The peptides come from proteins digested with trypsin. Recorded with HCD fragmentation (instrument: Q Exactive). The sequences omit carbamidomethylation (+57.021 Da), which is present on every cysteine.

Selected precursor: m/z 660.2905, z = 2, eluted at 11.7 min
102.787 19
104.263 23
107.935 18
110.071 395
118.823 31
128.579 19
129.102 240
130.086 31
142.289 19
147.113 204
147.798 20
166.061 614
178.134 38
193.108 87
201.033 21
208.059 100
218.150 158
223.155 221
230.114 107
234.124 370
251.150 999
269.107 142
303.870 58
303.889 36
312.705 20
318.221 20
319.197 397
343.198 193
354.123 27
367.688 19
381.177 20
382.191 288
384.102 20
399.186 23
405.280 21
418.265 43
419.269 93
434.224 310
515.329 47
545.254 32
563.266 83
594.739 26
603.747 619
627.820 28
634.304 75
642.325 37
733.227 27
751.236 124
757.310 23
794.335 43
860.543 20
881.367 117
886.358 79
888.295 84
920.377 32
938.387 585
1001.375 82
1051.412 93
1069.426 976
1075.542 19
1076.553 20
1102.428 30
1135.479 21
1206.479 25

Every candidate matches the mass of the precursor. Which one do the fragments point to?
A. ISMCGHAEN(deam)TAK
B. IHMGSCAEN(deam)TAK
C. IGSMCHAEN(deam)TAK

B; IHMGSCAEN(deam)TAK.

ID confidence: 0.99
Fragment matches: 147.11 = y1 | 218.15 = y2 | 319.20 = y3 | 434.22 = y4 | 563.27 = y5 | 634.30 = y6 | 794.34 = y7 | 881.37 = y8 | 938.39 = y9 | 1069.43 = y10 | 1206.48 = y11 | 603.75 = y11++ | 251.15 = b2 | 382.19 = b3 | 757.31 = b7 | 886.36 = b8 | 1001.38 = b9 | 1102.43 = b10 | 129.10 = y1-H2O | 130.09 = y1-NH3 | 545.25 = y5-H2O | 920.38 = y9-H2O | 1051.41 = y10-H2O | 594.74 = y11-H2O++ | 223.16 = a2 | 269.11 = internal-HM | 110.07 = Imm-H